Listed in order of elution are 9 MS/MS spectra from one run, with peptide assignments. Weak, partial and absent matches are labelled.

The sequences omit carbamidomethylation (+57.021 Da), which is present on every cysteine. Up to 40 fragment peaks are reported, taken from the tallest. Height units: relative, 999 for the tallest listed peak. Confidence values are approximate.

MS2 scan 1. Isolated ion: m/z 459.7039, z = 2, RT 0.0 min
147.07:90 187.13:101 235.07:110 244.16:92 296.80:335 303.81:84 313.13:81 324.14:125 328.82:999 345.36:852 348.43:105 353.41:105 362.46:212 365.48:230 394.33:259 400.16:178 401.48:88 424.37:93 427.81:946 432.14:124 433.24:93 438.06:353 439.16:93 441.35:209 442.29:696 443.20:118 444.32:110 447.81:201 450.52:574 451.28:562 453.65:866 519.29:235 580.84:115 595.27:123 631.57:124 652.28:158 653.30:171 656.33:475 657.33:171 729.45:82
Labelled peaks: 328.82 = y_5 2+; 450.52 = parent-H2O 2+; 656.33 = y_5; 394.33 = y_6 2+; 519.29 = y_4; 400.16 = b_3; 235.07 = a_2; 244.16 = y_2; 147.07 = y_1
Possible identities:
1. MMHM[+15.9949]QPK - 99%
Cleavages seen: 5 of 6
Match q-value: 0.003
Protein's organism: Homo sapiens
Order taken from the database: M4-Q5

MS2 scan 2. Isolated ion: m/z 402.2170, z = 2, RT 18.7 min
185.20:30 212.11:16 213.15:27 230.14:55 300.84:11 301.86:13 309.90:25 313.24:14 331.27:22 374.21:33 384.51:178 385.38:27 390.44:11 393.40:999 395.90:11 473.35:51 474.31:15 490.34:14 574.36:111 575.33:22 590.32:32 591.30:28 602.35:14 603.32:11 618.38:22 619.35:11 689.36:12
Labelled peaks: 393.40 = parent-H2O 2+; 574.36 = y_5; 230.14 = b_3; 473.35 = y_4; 374.21 = y_3; 575.33 = y_5 iso1; 331.27 = b_4; 474.31 = y_4 iso1
Possible identities:
1. GDGTVNLK - 55%

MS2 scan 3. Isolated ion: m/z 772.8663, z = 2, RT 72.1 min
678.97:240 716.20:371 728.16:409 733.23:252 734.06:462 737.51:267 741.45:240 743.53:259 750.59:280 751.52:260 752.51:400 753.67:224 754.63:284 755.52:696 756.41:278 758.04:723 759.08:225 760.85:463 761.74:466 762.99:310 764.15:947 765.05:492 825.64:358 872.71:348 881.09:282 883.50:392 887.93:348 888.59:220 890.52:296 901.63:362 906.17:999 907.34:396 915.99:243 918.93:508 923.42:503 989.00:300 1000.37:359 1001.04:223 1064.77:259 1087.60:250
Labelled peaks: 764.15 = parent-H2O 2+; 923.42 = y_8
Possible identities:
1. GQCLYSACPIFTK - 25%

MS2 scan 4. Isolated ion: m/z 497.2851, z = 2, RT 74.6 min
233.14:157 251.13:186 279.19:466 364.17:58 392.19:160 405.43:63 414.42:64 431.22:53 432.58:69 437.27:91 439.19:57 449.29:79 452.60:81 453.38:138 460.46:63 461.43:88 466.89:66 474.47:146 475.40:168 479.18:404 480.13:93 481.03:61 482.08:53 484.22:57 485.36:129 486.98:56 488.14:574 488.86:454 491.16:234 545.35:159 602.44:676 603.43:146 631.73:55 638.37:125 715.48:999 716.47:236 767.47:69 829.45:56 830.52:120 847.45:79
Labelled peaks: 715.48 = y_7; 602.44 = y_6; 488.14 = parent-H2O 2+; 279.19 = b_2; 716.47 = y_7 iso1; 251.13 = a_2; 392.19 = b_3; 545.35 = y_5; 474.47 = y_4; 603.43 = y_6 iso1; 830.52 = y_8; 847.45 = b_8; 449.29 = b_4; 364.17 = a_3; 829.45 = b_8-H2O; 431.22 = b_4-H2O
Possible identities:
1. YDLGATLLK - 99%
Cleavages seen: 6 of 8
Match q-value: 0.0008
Protein's organism: Homo sapiens
Order taken from the database: T6-L8

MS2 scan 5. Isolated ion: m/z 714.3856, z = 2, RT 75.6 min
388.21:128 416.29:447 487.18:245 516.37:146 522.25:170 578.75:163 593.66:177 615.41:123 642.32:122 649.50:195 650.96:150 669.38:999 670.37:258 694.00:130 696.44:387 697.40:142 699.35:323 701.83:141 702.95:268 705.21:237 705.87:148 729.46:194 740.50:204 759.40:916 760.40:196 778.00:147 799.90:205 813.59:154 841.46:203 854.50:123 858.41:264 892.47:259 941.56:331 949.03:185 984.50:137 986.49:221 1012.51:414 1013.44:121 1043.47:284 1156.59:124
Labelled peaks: 669.38 = y_6; 759.40 = b_8; 416.29 = y_3; 1012.51 = b_11; 941.56 = y_9; 487.18 = b_5; 740.50 = y_7; 760.40 = b_8 iso1; 649.50 = y_13 2+; 984.50 = a_11; 388.21 = b_4; 854.50 = y_8; 1013.44 = b_11 iso1
Possible identities:
1. [+43.0058]-SSGLVSNAPGVQIR - 90%
Cleavages seen: 7 of 13
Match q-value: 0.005
Protein's organism: Homo sapiens
Order taken from the database: S2-L4, P9-V11, Q12-R14

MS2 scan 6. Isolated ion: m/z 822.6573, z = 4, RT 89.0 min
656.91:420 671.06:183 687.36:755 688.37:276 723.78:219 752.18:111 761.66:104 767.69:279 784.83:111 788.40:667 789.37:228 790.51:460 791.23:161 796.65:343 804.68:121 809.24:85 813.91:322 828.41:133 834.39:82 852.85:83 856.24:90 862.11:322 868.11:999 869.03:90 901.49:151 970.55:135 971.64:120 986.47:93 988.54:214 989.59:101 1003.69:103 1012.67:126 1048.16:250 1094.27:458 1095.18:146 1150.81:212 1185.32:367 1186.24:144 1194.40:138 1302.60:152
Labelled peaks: 868.11 = b_25 3+; 687.36 = y_5; 788.40 = y_6; 1094.27 = b_21 2+; 1185.32 = b_23-H2O 2+; 796.65 = b_23 3+; 688.37 = y_5 iso1; 789.37 = y_6 iso1; 988.54 = y_8; 1150.81 = b_22 2+; 1302.60 = b_13; 901.49 = y_7; 1194.40 = b_23 2+; 970.55 = y_8-H2O; 1012.67 = b_20 2+; 1003.69 = b_20-H2O 2+; 989.59 = y_8 iso1; 834.39 = b_24 3+
Possible identities:
1. AGVETTTPSKQSN[+0.9840]NKYAASSYLSLTPEQWK - 45%
2. AGVETTTPSKQSNN[+0.9840]KYAASSYLSLTPEQWK - 20%
3. AGVETTTPSKQ[+0.9840]SNNKYAASSYLSLTPEQWK - 10%
Same sequence; the site is what is uncertain.

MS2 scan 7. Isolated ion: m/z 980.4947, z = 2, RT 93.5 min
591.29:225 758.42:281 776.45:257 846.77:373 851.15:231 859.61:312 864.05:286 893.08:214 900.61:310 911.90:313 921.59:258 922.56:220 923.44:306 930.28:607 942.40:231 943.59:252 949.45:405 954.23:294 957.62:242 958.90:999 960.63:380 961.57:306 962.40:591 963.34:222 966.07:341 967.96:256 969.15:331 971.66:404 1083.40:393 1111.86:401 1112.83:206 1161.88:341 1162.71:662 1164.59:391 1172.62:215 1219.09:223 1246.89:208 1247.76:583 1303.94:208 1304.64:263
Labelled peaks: no ion series assigned
Possible identities: not identified

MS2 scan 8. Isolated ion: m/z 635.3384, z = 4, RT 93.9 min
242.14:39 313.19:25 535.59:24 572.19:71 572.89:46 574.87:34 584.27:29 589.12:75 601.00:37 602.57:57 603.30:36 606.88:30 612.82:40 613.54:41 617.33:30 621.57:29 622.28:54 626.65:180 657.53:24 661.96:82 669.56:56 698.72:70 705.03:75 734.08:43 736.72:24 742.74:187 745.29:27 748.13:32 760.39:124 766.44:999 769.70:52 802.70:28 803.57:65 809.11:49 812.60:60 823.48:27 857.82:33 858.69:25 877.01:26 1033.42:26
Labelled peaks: 766.44 = y_20 3+; 742.74 = y_19 3+ or b_13 2+; 760.39 = y_20-H2O 3+; 661.96 = y_17 3+; 669.56 = y_12 2+; 612.82 = y_11 2+; 802.70 = y_14 2+
Possible identities:
1. LQ[+0.9840]AIEHELHELGLLKDHSLEGR - 15%
2. LQAIEHELHELGLLKDHSLEGR as its M+1 isotope - 10%
Either deamidation, or the instrument picked a heavier isotope.

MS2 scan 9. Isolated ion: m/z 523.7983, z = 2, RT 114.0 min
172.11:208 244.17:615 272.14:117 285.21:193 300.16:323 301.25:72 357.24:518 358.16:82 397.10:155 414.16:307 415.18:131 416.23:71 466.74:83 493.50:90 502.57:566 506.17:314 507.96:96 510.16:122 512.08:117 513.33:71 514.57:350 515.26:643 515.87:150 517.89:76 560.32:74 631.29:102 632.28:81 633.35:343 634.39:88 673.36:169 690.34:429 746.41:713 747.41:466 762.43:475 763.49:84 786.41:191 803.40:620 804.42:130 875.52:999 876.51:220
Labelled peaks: 875.52 = y_7; 515.26 = parent-H2O 2+; 803.40 = b_6; 244.17 = y_2; 357.24 = y_3; 762.43 = y_6; 690.34 = b_5; 633.35 = y_5; 414.16 = b_3; 876.51 = y_7 iso1; 172.11 = b_1; 285.21 = b_2; 786.41 = b_6-NH3; 673.36 = b_5-NH3; 397.10 = b_3-NH3; 804.42 = b_6 iso1; 510.16 = b_4-NH3; 634.39 = y_5 iso1; 763.49 = y_6 iso1; 358.16 = y_3 iso1
Possible identities:
1. [+43.0058]-QLELYLPK - 85%
Cleavages seen: 5 of 7
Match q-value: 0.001
Protein's organism: Homo sapiens
Order taken from the database: L4-Y5, P7-K8

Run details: The sample comes from Homo sapiens. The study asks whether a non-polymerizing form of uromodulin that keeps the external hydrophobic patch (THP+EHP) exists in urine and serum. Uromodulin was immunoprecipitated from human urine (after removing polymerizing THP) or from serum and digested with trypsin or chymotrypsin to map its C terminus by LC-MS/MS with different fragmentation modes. Sample details: method: Orbitrap Fusion Lumos, trypsin digest, CID. The enzyme used for digestion was trypsin. Fragmentation was done with CID. MS2 resolution: low (0.5 m/z tolerance).